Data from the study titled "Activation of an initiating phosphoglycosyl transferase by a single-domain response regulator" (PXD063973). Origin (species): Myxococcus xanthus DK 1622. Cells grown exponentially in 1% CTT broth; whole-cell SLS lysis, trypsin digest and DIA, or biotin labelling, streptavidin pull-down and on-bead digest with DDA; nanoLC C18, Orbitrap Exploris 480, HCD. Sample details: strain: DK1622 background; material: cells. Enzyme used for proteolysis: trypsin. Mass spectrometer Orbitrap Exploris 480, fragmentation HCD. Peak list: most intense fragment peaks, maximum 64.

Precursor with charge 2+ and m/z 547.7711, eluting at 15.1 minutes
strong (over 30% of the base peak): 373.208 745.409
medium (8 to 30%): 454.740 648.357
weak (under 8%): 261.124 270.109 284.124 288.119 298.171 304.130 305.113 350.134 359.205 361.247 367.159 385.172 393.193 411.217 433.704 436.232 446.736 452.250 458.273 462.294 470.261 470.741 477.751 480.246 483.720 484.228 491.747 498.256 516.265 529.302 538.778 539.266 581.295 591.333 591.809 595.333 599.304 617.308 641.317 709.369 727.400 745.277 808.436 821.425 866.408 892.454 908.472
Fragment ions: y3 361.247 | y4 462.294 | y5 591.333 | y6 648.357 | y7 745.409 | y7^2 373.208 | y8 908.472 | y8^2 454.740 | b3 350.134 | y7-18 727.400 | internal-YP 261.124 | internal-GET-18 270.109 | internal-PGE 284.124 | internal-GET 288.119 | internal-PGET 385.172 | internal-PGETI 498.256 | internal-PGETIT 599.304
Suggested sequence: DAYPGETITK - 0.99
Modifications: none
Bond coverage: 6 of 9
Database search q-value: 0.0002
Organism: Myxococcus xanthus